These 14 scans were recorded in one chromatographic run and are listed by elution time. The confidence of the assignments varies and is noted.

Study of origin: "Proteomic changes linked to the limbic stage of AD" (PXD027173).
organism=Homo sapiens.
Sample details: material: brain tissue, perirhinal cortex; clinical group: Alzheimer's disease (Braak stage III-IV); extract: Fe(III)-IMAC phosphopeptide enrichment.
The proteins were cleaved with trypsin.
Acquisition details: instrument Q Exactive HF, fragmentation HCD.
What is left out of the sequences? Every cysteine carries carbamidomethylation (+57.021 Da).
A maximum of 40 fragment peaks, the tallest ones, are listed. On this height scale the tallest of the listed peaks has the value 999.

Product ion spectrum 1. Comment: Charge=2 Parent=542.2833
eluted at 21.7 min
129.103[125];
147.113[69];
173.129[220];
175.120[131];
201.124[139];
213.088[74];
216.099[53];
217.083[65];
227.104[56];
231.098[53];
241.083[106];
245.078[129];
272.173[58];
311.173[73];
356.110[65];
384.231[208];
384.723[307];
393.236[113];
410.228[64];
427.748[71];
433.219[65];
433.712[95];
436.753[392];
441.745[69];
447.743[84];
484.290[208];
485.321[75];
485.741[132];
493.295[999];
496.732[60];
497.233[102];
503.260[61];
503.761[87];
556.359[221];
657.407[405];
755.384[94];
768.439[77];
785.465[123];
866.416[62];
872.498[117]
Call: LSQTAS[Phospho]LKR 0.99
Peak annotations: a2 (173.129), y1 (175.120), b2 (201.124), int SQ (216.099), b3-H2O (311.173), y7-H3PO4++ (393.236), y7-H2O++ (433.219), y7-NH3++ (433.712), y8-H3PO4++ (436.753), y4-H3PO4 (485.321), y8++ (485.741), precursor-H3PO4++ (493.295), y5-H3PO4 (556.359), y6-H3PO4 (657.407), y6 (755.384), y7-H3PO4 (785.465), y7-NH3 (866.416), y8-H3PO4 (872.498)

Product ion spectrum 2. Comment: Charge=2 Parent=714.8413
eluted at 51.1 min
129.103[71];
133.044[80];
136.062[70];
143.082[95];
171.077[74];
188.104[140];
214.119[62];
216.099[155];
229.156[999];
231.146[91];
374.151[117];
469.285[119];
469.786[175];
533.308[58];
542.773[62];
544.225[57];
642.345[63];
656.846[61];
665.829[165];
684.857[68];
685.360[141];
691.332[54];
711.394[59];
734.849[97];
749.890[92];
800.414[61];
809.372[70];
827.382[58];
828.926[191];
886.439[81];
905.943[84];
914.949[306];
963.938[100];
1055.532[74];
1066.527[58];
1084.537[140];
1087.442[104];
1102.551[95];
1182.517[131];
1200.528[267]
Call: AAACPSS[Phospho]PHKIPL 0.60; alternatively AAACPS[Phospho]SPHKIPL 0.10
The site of the modification is ambiguous.
Peak annotations, assuming the first: immonium C(cam) (133.044), b2 (143.082), b3 (214.119), y2 (229.156), b4 (374.151), b10++ (544.225), y9 (1055.532), b10 (1087.442), b11-H3PO4 (1102.551), b11-H2O (1182.517), b11 (1200.528)

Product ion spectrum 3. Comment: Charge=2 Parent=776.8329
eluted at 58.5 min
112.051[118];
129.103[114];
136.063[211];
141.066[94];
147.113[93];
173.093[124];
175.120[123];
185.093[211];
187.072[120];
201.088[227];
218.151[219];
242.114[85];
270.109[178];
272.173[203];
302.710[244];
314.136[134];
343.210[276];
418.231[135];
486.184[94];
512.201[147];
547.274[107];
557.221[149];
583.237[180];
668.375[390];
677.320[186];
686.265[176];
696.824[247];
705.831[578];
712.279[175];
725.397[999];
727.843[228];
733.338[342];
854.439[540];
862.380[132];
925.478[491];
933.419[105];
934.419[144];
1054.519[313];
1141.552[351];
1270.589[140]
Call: TT[Phospho]ESEAEGPLDAPR 0.65; alternatively T[Phospho]TESEAEGPLDAPR 0.30
The site of the modification is ambiguous.
Peak annotations, assuming the first: int EA-CO (173.093), y1 (175.120), b2-H3PO4 (185.093), int EG (187.072), int EA (201.088), y2 (272.173), b3-H3PO4 (314.136), y3 (343.210), y6 (668.375), y13-H3PO4++ (677.320), y7 (725.397), precursor-H3PO4++ (727.843), y8 (854.439), y9 (925.478), y10 (1054.519), y11 (1141.552), y12 (1270.589)

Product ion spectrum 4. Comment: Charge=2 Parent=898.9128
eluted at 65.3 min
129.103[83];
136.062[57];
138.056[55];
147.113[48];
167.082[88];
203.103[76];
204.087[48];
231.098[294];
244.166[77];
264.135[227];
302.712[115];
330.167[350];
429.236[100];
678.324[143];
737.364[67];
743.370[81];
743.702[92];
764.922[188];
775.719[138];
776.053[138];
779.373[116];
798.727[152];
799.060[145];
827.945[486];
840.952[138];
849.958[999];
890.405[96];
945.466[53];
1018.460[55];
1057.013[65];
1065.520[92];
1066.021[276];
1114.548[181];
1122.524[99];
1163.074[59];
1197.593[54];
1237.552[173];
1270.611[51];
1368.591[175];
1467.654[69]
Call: TEVVMN[Deamidated]SQQTPVGT[Phospho]PK 0.85
Peak annotations: y1-H2O (129.103), y1 (147.113), a2 (203.103), b2 (231.098), y2 (244.166), b3 (330.167), b4 (429.236), y6 (678.324), y7 (779.373), b9 (1018.460), y10 (1122.524), y11 (1237.552), y12-H3PO4 (1270.611), y12 (1368.591), y13 (1467.654)

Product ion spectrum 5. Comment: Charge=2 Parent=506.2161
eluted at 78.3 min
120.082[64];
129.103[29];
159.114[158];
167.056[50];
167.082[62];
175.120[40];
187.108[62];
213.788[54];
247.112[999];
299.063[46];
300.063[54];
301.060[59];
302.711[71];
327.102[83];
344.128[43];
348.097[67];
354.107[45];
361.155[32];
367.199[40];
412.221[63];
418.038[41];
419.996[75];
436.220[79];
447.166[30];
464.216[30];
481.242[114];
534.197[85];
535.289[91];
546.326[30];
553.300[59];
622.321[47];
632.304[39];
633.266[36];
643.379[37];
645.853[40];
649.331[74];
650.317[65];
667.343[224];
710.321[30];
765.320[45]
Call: SVS[Phospho]PTVNPM 0.98
Peak annotations: a2 (159.114), b2 (187.108), y2 (247.112), y3-NH3 (344.128), b3 (354.107), y3 (361.155), int PTVN (412.221), b5-H2O (534.197), b6-H3PO4 (553.300), b6-H2O (633.266), b7-H3PO4 (667.343), b7 (765.320)

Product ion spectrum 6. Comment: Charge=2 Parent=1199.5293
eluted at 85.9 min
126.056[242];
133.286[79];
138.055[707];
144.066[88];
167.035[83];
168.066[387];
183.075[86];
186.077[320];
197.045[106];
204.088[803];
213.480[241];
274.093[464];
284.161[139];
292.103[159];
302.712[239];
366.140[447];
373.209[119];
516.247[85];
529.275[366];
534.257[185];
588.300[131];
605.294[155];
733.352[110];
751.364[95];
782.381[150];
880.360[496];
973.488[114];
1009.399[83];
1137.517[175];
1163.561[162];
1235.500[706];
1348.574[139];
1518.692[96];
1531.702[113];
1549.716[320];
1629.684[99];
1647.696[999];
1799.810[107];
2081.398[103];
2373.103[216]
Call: STLAQSYPSDLPEEPSS[Phospho]PQER 0.75; alternatively STLAQSYPSDLPEEPS[Phospho]SPQER 0.10
The site of the modification is ambiguous.
Peak annotations, assuming the first: b3-H2O (284.161), b4 (373.209), y4 (529.275), b6 (588.300), b7-H2O (733.352), b7 (751.364), y7-H3PO4 (782.381), y7 (880.360), y8 (1009.399), y10-H3PO4 (1137.517), b11 (1163.561), y10 (1235.500), y11 (1348.574), b14 (1518.692), y14-H3PO4 (1549.716), y14-H2O (1629.684), y14 (1647.696), y16-H3PO4 (1799.810)

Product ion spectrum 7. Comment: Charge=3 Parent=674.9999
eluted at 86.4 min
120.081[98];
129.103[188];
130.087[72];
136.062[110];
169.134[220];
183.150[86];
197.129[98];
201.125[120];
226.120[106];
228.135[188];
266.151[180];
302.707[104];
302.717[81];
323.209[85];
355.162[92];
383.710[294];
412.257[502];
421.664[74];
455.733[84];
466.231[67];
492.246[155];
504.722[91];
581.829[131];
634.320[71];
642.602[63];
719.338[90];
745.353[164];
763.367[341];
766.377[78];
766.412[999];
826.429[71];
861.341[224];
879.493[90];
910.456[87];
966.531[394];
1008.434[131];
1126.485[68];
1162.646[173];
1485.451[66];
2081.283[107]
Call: STT[Phospho]PPPAEPVSLPQEPPKA 0.40; alternatively S[Phospho]TTPPPAEPVSLPQEPPKA 0.30; alternatively ST[Phospho]TPPPAEPVSLPQEPPKA 0.15
The site of the modification is ambiguous.
Peak annotations, assuming the first: int PV-CO (169.134), int PV (197.129), y2-NH3 (201.125), int PQ (226.120), int PPA (266.151), int PPK (323.209), int PQE (355.162), y7++ (383.710), y4 (412.257), b5-H3PO4 (466.231), int PPPAE (492.246), y11++ (581.829), b7-H3PO4 (634.320), b8-H3PO4 (763.367), y7 (766.412), b8 (861.341), y8 (879.493), y9 (966.531), b11-H2O (1126.485), y11 (1162.646)

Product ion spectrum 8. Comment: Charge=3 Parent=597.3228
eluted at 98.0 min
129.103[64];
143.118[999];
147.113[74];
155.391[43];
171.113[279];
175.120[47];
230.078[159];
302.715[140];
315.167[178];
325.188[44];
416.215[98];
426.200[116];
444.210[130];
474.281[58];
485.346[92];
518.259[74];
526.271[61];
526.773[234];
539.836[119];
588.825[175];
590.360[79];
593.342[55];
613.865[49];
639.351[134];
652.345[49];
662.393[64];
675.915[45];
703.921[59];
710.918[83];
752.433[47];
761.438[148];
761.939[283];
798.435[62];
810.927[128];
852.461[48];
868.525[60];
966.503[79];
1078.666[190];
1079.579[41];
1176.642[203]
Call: GLN[Deamidated]GGITPLNSIS[Phospho]PLKK 0.90
Peak annotations: y1-H2O (129.103), a2 (143.118), y1 (147.113), b2 (171.113), int N[Deamidated]GG (230.078), int LNS (315.167), int PLN (325.188), y4 (485.346), y10-H3PO4++ (539.836), y10++ (588.825), y11-H3PO4++ (590.360), y11++ (639.351), y5 (652.345), y14-H3PO4++ (703.921), y15-H3PO4++ (761.438), y7 (852.461), y8-H3PO4 (868.525), y8 (966.503), y10-H3PO4 (1078.666), y10 (1176.642)

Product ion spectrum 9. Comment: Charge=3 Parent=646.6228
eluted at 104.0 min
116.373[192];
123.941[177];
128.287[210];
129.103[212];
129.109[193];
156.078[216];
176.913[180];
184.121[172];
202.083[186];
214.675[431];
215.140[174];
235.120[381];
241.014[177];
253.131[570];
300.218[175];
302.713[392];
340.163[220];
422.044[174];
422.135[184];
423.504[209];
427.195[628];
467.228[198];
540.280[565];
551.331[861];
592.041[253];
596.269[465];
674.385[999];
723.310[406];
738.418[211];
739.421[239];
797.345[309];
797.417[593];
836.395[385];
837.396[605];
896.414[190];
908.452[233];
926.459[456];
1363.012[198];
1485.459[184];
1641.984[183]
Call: SSAGS[Phospho]LESNVEGSIISSPH 0.25; alternatively SS[Phospho]AGSLESNVEGSIISSPH 0.25; alternatively S[Phospho]SAGSLESNVEGSIISSPH 0.25; alternatively SSAGSLES[Phospho]NVEGSIISSPH 0.10
The site of the modification is ambiguous.
Peak annotations, assuming the first: y1 (156.078), y2-H2O (235.120), y2 (253.131), y3 (340.163), y4 (427.195), y5 (540.280), y8 (797.417), y9-H2O (908.452), y9 (926.459)

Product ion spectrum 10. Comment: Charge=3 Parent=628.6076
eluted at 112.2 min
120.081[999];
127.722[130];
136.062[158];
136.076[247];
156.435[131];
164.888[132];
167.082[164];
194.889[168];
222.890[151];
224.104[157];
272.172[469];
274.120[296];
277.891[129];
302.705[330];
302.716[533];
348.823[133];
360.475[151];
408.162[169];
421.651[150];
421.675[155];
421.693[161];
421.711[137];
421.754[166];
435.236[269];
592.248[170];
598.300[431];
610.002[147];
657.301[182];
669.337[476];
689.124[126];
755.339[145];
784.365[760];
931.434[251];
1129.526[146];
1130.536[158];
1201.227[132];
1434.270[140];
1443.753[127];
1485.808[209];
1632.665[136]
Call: GSFAAS[Phospho]PGPTFDAYYPR 0.80; alternatively GS[Phospho]FAASPGPTFDAYYPR 0.05
The site of the modification is ambiguous.
Peak annotations, assuming the first: immonium F (120.081), immonium Y (136.076), y2 (272.172), b3-H2O (274.120), y3 (435.236), y4 (598.300), b8-H3PO4 (657.301), y5 (669.337), y6 (784.365), y7 (931.434), y9 (1129.526), y9 isotope (1130.536)

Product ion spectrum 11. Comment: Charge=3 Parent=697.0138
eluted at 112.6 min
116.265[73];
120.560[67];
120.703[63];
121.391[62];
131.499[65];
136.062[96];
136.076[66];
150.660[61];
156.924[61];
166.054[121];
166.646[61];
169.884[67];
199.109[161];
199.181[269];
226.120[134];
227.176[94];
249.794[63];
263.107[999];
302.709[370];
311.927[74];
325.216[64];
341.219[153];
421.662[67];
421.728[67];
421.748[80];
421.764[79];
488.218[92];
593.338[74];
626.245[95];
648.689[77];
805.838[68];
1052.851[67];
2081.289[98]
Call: IINLGPVHPGPLS[Phospho]PEPQPM[Oxidation] 0.85
Peak annotations: y1 (166.054), y2-CH4SO (199.109), a2 (199.181), int PQ (226.120), b2 (227.176), y2 (263.107), b3 (341.219), y4 (488.218)

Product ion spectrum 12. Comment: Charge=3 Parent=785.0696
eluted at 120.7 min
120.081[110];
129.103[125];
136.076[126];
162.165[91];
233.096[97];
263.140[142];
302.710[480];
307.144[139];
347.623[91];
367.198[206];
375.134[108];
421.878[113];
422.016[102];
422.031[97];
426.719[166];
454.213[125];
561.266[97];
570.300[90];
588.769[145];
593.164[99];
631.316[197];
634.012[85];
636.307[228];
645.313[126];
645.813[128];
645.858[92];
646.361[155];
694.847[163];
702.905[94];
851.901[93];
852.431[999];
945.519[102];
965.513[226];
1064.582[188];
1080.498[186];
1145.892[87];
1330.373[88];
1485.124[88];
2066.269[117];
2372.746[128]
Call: PSLS[Phospho]PSKPQSSLVIPTSLFCK 0.65; alternatively PS[Phospho]LSPSKPQSSLVIPTSLFCK 0.10; alternatively PSLSPSKPQS[Phospho]SLVIPTSLFCK 0.05
The site of the modification is ambiguous.
Peak annotations, assuming the first: immonium F (120.081), y1-H2O (129.103), y2 (307.144), b4-H3PO4 (367.198), y7++ (426.719), y3 (454.213), b11++ (588.769), b12++ (645.313), b12++ isotope (645.813), b13-H3PO4++ (645.858), b13++ (694.847), y7 (852.431), y8 (965.513), y9 (1064.582)

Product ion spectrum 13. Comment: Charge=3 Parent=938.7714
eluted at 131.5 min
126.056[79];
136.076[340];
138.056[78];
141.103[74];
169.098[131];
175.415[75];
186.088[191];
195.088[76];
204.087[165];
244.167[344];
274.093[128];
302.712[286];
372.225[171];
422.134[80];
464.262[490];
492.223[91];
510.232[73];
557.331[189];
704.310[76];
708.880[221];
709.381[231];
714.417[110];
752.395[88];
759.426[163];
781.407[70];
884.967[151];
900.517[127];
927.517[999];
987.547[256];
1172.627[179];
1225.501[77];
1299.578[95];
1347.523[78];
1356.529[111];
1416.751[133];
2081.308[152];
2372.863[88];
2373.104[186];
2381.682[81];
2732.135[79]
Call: NASGQSWFS[Phospho]PPASPFGQSSVQTIQPK via the M+1 peak 0.40; alternatively NASGQS[Phospho]WFSPPASPFGQSSVQTIQPK via the M+1 peak 0.25; alternatively NAS[Phospho]GQSWFSPPASPFGQSSVQTIQPK via the M+1 peak 0.25
The site of the modification is ambiguous.
Peak annotations, assuming the first: b2 (186.088), y2 (244.167), y3 (372.225), y13++ (708.880), y13++ isotope (709.381), y6 (714.417), y14++ (752.395), y17++ (884.967), y8 (900.517), y9 (987.547), y11 (1172.627), b13-H3PO4 (1299.578), y13 (1416.751)

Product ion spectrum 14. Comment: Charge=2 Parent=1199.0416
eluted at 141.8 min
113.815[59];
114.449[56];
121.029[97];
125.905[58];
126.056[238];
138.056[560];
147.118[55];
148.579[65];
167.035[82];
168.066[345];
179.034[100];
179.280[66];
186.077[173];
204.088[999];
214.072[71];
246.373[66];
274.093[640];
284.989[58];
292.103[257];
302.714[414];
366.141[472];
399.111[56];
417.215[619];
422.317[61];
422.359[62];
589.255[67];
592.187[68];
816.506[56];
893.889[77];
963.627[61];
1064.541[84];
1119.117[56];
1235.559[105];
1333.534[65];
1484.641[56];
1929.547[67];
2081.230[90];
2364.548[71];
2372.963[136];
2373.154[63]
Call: VWLEDPAS[Phospho]PEEPGEPAPVPPGF 0.50
Peak annotations: y4 (417.215), y11 (1064.541), b11-H3PO4 (1235.559), b11 (1333.534)